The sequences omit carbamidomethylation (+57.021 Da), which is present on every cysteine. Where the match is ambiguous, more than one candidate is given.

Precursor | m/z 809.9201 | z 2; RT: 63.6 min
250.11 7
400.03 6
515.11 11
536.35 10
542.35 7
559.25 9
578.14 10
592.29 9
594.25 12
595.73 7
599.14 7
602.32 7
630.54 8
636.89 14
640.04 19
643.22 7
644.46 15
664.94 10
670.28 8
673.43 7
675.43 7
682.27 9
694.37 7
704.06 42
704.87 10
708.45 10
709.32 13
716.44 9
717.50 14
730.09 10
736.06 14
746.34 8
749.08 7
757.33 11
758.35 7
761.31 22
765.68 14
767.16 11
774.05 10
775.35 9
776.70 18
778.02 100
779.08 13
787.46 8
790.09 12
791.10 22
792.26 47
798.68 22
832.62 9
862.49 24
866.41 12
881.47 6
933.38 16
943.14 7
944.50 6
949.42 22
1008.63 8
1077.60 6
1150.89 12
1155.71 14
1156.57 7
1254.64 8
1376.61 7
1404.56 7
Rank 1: VIEEAQKLEDVM(ox)AK, 99%
PTMs: oxidation on M12
Elemental formula: C69H119N17O25S
Share of listed intensity explained: 19%
Source protein: Cortactin-binding protein 2 (CTTNBP2, Q8WZ74)
Location: 185-198
Taxon: Homo sapiens
Measured neutral mass: 1617.826 Da
Order taken from the database: V1-I2, E3-A5, E9-D10, M12-K14
Assigned peaks: b7^2+ at 400.03 | b5 at 542.35 | y11-H2O^2+ at 630.54 | b6 at 670.28 | y12^2+ at 704.06 | y6 at 708.45 | b7 at 798.68 | y8 at 949.42 | y9 at 1077.60 | b10 at 1155.71 | b10 M+1 at 1156.57 | b11 at 1254.64

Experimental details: Species sampled: Homo sapiens. Recorded for this sample: strain: CAL-51; material: cell lysate immunoprecipitate; health: breast carcinoma; treatment: control IgG; extract: SDS-PAGE gel band above 170 kDa. Protein digestion was performed with trypsin. Recorded on LTQ Orbitrap Elite. Fragment masses are of low resolution, good to about 0.5 m/z.